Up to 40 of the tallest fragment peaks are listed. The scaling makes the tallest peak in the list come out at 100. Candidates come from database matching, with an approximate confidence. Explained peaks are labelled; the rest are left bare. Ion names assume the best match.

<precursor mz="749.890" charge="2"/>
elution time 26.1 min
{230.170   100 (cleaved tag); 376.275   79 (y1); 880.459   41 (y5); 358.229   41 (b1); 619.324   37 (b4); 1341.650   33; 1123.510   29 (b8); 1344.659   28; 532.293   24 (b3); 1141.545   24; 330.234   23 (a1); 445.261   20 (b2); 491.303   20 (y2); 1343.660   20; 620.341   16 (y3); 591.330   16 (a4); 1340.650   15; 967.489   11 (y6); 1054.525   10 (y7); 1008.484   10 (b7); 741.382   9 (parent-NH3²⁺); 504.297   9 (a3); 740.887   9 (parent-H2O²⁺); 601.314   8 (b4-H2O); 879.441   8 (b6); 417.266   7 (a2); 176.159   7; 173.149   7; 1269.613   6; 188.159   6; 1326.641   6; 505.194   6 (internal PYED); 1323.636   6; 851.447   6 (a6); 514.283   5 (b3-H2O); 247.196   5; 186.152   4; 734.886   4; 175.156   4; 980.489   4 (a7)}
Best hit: [+229.1629]-QSSSPYEDK[+229.1629] [0.99]
PTMs: a TMT 6/10/11-plex tag on the N-terminus and a TMT 6/10/11-plex tag on K9
Formula: C59[13C]8H105N13[15N]2O23
Calculated mass: 1497.7717 Da
Bond coverage: 7 of 8
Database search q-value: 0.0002
Protein's organism: Mus musculus
Observed mass: 1497.765 Da
Order taken from the database: P5-Y6

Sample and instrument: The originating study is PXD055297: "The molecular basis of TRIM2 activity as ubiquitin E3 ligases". The study covers Homo sapiens and Mus musculus. The protein sample was treated with trypsin for digestion. The fragmentation method was HCD.